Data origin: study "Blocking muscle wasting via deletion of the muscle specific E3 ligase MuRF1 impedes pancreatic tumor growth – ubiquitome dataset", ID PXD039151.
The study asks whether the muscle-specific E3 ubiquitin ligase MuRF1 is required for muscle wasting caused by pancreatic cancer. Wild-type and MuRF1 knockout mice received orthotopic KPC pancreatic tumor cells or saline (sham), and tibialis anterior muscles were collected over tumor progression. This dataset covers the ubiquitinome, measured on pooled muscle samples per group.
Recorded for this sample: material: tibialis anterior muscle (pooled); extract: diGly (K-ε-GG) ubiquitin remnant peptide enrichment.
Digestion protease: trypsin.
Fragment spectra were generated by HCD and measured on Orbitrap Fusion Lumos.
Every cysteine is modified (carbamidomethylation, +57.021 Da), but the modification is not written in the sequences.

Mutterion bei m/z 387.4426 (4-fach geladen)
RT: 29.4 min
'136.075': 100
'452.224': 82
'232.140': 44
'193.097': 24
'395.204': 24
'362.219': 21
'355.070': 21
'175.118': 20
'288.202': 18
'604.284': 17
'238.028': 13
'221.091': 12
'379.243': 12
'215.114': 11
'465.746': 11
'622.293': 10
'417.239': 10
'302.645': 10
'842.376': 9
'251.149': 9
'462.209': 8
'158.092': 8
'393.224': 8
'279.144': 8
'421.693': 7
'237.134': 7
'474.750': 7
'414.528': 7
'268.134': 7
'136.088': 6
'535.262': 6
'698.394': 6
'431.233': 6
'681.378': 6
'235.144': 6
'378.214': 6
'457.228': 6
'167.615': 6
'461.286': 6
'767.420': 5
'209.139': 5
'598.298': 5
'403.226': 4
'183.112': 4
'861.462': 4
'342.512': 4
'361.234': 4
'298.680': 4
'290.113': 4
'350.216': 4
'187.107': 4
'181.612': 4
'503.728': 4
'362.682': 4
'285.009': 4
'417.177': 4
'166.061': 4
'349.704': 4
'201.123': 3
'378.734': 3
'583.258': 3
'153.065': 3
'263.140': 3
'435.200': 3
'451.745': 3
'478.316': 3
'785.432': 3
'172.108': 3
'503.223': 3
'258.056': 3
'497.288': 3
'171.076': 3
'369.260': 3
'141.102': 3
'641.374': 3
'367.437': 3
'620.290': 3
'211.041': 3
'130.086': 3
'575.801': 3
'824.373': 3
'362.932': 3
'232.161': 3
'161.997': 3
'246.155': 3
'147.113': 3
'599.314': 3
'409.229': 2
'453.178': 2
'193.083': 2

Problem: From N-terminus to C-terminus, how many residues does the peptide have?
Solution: Peptide length = 13 residues.

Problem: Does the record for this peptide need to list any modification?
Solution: Yes: oxidation on M9.

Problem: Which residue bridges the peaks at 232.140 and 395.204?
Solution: The gap amounts to 163.064; the matching residue is tyrosine (Y) at residue mass 163.063.

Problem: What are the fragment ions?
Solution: y1+ +R at 175.118, y2+ +G at 232.140, y3+ +Y at 395.204, y4+ +G at 452.224, b3+ +KIH at 379.243, b4+ +V at 478.316, b5+ +Y at 641.374, b6+ +G at 698.394, b6++ at 349.704, b7+ +Y at 861.462, b7++ at 431.233, b8++ +S at 474.750, y1-NH3+ at 158.092, y2-NH3+ at 215.114, y4-NH3+ at 435.200, y5-CH4SO+ at 535.262, y6-CH4SO+ at 622.293, y8-CH4SO+ at 842.376, b3-H2O+ at 361.234, b3-NH3+ at 362.219, b3-NH3++ at 181.612, b4-NH3+ at 461.286, b6-NH3+ at 681.378, b8-H2O++ at 465.746, int. YG-CO at 193.097, int. HV-CO at 209.139, int. YG at 221.091, int. VY-CO at 235.144, int. HV at 237.134, int. IH at 251.149, int. VY at 263.140, int. IHV at 350.216, immonium Y at 136.075

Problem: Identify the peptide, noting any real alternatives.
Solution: KIHVYGYSM[+15.9949]GYGR (99%)

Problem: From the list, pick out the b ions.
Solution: b3, b4, b5, b6, b7 and b8.